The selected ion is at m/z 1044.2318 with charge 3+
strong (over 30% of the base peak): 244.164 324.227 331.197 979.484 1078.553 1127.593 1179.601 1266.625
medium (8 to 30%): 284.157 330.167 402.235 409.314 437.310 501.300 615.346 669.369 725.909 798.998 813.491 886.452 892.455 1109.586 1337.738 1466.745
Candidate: TVENSLELQLPLIITSLSTVSNYNVASPK
Confidence: 0.99
PTMs: none
Theoretical neutral mass: 3129.6809 Da
Error: -2.3 ppm
Share of listed intensity explained: 89%
Backbone bonds with an ion: 15 of 28
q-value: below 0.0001
Measured neutral mass: 3129.674 Da
Order not shown by the fragments: T1-E3, N4-L8, Q9-L10, P11-L12, I13-T15, S16-L17, N22-Y23, P28-K29
Assigned peaks:
- y2+, 244.16
- LPL internal, 324.23
- b3+, 330.17
- y3+, 331.20
- y4+, 402.24
- LPLI internal, 437.31
- y5+, 501.30
- y6+, 615.35
- b8+, 886.45
- y8+, 892.46
- y9+, 979.48
- y10+, 1078.55
- b10-H2O+, 1109.59
- b10+, 1127.59
- y11+, 1179.60
- y12+, 1266.63
- b12+, 1337.74
- y14+, 1466.75

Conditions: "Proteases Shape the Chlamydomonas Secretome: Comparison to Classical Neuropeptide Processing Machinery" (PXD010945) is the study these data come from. The sample was taken from Chlamydomonas reinhardtii. Recorded for this sample: material: soluble secretome of mating gametes; extract: SDS-PAGE gel slice, tryptic digest. Peptides were produced with trypsin as the protease. The mass spectrometer used for acquisition was Orbitrap Fusion.